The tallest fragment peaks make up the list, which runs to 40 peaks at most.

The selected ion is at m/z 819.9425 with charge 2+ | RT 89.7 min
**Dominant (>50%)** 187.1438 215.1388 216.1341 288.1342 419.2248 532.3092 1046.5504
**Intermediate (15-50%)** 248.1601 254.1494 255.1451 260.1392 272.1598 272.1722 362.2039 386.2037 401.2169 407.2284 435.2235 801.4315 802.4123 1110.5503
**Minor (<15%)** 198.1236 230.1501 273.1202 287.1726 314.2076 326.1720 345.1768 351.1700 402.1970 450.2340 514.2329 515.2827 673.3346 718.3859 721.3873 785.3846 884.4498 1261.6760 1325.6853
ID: TLVSKPEVGTIYM[Oxidation]GK
Confidence: very strong, 99%
Precursor error: +0.4 ppm
Matched intensity: 40%
Backbone bonds with an ion: 8 of 14
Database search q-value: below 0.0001
Species: Chlorobaculum tepidum
Observed mass: 1637.870 Da
Residues the ladder does not order: T1-L2, S4-K5, P6-E7, G9-I11, G14-K15
Peak labels: {"a2": 187.1438, "b2": 215.1388, "int. GTI-H2O": 254.1494, "int. GTI": 272.1598, "y3-CH4SO": 287.1726, "b3": 314.2076, "int. PEV": 326.1720, "y3": 351.1700, "int. GTIY": 435.2235, "y4-CH4SO": 450.2340, "y4": 514.2329, "b13^2+": 718.3859, "y7-CH4SO": 721.3873, "y7": 785.3846, "y8": 884.4498, "y10-CH4SO": 1046.5504, "y10": 1110.5503, "y12-CH4SO": 1261.6760, "y12": 1325.6853}

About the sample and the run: Sample species: Chlorobaculum tepidum TLS. Lysis in S-TRAP buffer, TCEP/IAA, S-TRAP digestion, C18 desalting; nanoLC (C18, 45 min gradient for globules, 180 min for cells) on Orbitrap Fusion Lumos, DDA, HCD. Experimental condition: material: whole cell lysate; time: 20 hours post incubation. Digestion enzyme: trypsin. MS2 fragmentation method: HCD.